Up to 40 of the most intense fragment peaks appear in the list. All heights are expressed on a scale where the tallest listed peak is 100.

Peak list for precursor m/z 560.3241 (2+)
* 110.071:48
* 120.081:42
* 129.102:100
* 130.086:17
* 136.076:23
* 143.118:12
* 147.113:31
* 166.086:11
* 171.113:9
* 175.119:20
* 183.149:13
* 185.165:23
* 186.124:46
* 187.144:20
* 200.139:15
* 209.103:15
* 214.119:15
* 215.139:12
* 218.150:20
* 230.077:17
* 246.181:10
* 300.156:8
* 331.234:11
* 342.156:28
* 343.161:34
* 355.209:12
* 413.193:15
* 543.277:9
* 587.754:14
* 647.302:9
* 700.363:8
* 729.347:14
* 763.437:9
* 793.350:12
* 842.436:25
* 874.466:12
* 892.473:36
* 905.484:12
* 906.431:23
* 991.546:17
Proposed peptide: KVEAVEFAVK
Confidence in the match: probable
Formula: C52H86N12O15
Error: +0.1 ppm
Bonds covered: 5 of 9
Neutral mass: 1118.634 Da
Peaks accounted for: 120.081 (immonium F), 129.102 (y1-H2O), 130.086 (y1-NH3), 147.113 (y1), 246.181 (y2), 300.156 (int(VEA)), 763.437 (y7), 874.466 (b8), 892.473 (y8), 991.546 (y9)

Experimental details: The sample was digested using trypsin. Recorded with HCD fragmentation (instrument: Orbitrap Exploris 480).